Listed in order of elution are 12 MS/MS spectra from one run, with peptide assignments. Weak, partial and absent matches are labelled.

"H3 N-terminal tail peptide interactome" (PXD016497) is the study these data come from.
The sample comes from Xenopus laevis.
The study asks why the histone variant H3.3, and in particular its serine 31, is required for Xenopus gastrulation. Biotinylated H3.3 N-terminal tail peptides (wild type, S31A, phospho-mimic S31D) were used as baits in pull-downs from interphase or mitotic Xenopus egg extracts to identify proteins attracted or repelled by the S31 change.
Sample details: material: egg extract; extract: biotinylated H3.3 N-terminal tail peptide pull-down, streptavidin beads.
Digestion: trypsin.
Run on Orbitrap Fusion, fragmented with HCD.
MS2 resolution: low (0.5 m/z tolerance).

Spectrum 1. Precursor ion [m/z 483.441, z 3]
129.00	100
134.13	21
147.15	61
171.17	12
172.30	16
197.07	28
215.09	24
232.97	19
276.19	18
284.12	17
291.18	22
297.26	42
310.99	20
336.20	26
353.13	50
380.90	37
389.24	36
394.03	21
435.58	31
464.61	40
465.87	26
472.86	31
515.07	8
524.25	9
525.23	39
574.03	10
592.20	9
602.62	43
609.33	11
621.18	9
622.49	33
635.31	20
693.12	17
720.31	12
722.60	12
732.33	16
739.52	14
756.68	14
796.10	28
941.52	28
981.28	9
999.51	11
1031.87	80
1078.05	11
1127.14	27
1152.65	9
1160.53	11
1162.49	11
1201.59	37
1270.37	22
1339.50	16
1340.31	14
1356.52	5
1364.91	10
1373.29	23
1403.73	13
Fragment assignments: no assignments
Peptide matches: unidentified
Precursor neutral mass: 1447.301 Da

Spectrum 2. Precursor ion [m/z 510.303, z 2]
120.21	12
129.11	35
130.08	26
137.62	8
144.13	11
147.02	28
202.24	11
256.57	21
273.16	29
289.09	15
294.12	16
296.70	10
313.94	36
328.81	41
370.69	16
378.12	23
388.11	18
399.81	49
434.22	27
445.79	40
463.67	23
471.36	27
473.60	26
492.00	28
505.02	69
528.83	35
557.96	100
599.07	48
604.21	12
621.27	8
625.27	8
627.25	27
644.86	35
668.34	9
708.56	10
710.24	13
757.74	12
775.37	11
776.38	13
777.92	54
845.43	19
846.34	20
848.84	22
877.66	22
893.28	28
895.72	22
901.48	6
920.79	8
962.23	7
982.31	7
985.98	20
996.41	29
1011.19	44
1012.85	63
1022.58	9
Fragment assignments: no assignments
Peptide matches: none found
Precursor neutral mass: 1018.591 Da

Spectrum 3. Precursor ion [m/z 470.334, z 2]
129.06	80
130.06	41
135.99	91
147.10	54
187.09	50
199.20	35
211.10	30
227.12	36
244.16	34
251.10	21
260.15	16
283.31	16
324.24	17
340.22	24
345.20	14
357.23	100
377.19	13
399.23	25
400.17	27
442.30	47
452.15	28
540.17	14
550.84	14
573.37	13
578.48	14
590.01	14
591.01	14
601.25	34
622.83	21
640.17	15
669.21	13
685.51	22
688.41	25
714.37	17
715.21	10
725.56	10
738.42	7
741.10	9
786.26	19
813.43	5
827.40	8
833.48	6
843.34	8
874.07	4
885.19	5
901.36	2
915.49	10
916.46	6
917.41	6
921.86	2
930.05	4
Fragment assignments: no assignments
Peptide matches: no reliable match
Precursor neutral mass: 938.653 Da

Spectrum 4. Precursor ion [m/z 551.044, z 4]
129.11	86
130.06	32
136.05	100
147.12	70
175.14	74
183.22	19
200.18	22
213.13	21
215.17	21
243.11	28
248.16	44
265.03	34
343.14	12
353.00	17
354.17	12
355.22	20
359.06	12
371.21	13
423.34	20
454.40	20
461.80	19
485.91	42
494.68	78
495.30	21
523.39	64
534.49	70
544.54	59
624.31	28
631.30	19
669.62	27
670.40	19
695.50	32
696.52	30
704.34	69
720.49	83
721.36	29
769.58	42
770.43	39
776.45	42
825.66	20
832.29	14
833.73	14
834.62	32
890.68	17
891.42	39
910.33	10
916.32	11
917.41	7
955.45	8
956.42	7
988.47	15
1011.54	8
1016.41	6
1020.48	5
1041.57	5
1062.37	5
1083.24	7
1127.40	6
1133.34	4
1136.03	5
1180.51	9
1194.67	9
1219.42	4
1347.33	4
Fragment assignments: no assignments
Peptide matches: unassigned
Precursor neutral mass: 2200.147 Da

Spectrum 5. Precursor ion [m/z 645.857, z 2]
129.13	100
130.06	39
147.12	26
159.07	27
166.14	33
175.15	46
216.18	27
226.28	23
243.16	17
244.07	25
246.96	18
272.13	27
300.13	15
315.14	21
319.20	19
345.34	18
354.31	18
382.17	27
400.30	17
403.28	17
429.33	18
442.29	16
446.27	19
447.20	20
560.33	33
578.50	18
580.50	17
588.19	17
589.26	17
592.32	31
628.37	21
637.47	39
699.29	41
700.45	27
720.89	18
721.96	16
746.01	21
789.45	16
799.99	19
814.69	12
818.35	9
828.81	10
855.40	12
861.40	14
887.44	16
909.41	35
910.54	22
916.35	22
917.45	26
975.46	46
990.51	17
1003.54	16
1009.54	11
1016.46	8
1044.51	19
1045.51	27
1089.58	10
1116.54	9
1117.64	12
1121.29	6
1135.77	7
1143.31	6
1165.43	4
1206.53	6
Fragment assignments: no assignments
Peptide matches: unknown
Precursor neutral mass: 1289.699 Da

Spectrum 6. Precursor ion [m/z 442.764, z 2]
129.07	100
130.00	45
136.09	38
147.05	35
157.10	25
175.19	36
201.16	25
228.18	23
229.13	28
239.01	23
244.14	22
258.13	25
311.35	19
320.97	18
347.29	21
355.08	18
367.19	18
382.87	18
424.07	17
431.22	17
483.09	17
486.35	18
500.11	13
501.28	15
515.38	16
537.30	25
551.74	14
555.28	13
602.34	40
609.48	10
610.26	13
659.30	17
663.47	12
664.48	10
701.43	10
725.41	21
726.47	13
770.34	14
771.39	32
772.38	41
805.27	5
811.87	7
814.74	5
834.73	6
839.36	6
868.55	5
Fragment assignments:
147.05	y1+
244.14	y2+
501.28	y5+
602.34	y6+
659.30	y7+
129.07	y1-H2O+
367.19	b4-NH3+
Peptide matches:
1. KPGTVGTPK [85%]
2. other [15%]
Bonds covered: 5 of 8; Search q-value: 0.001; Precursor neutral mass: 883.513 Da

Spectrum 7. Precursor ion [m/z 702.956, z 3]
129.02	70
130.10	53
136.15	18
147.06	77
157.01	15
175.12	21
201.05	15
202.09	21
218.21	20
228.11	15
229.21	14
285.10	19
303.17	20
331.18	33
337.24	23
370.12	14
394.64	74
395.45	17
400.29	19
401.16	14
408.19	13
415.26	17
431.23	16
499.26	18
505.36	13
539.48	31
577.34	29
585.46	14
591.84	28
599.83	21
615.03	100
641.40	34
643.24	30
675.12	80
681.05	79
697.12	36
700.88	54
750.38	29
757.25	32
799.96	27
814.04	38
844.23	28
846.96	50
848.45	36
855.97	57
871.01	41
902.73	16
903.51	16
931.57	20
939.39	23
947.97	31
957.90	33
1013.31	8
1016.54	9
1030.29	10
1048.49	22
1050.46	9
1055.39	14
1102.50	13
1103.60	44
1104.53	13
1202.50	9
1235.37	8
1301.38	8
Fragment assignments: no assignments
Peptide matches: no peptide assigned
Precursor neutral mass: 2105.846 Da

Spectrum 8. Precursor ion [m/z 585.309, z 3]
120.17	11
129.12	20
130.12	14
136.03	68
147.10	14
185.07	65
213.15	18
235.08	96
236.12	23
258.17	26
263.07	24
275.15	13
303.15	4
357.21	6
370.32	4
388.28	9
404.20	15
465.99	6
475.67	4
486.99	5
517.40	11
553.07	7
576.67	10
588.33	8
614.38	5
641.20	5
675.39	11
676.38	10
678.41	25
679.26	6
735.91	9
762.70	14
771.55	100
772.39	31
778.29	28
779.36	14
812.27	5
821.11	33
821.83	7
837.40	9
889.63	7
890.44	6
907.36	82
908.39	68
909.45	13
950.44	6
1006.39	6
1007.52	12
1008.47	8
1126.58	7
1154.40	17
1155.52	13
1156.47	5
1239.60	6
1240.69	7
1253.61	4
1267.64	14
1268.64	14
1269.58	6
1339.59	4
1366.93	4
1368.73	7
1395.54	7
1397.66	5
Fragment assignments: no assignments
Peptide matches: no confident match
Precursor neutral mass: 1752.905 Da

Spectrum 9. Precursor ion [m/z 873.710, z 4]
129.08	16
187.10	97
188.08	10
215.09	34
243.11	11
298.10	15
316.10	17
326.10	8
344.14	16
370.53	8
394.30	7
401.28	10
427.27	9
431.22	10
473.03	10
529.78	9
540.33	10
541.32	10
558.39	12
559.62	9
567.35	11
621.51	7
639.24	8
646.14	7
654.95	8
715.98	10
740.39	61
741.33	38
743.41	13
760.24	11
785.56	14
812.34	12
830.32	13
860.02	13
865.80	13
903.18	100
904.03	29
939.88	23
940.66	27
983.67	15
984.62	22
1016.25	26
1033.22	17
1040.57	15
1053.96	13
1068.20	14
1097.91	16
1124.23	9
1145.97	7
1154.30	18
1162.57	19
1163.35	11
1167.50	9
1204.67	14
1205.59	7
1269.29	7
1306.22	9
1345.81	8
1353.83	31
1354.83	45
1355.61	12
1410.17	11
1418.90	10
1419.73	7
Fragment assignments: no assignments
Peptide matches: unknown
Precursor neutral mass: 3490.811 Da

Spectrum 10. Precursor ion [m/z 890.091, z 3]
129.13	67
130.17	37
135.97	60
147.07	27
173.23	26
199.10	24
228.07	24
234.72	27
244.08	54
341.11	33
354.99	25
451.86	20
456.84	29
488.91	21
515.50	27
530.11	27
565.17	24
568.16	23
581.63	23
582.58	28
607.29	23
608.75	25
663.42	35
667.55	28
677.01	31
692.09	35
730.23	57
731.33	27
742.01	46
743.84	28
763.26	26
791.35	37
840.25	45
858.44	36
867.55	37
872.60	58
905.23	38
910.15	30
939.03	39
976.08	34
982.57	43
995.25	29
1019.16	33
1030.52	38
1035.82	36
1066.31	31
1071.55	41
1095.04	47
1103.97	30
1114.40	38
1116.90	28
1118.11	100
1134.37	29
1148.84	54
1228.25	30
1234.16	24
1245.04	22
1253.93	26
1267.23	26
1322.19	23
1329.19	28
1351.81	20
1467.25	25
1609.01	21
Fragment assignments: no assignments
Peptide matches: no confident match
Precursor neutral mass: 2667.251 Da

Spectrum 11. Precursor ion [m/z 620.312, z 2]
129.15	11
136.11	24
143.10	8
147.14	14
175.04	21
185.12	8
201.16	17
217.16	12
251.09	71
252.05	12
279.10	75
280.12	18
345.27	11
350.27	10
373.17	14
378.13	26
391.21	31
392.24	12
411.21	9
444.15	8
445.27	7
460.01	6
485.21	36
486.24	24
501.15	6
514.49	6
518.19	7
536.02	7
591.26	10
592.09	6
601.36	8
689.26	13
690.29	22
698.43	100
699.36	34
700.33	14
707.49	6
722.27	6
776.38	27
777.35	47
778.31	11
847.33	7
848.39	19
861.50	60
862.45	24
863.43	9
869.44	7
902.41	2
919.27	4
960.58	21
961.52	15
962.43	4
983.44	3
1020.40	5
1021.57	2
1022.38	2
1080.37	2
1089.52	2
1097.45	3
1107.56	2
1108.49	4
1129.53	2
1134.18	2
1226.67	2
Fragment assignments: no assignments
Peptide matches: unassigned
Precursor neutral mass: 1238.609 Da

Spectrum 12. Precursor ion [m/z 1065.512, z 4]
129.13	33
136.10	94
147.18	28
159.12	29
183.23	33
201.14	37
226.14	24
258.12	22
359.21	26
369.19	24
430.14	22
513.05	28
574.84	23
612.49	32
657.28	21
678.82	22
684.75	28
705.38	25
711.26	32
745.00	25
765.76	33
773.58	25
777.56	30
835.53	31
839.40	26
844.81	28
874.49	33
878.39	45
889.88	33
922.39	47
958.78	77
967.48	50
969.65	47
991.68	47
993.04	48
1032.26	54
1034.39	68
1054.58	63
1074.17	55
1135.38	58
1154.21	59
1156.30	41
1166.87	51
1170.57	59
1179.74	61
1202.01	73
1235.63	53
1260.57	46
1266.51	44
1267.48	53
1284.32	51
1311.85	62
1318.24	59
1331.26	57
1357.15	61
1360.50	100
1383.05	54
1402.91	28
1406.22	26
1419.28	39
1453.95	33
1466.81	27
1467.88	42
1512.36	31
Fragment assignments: no assignments
Peptide matches: not identified
Precursor neutral mass: 4258.019 Da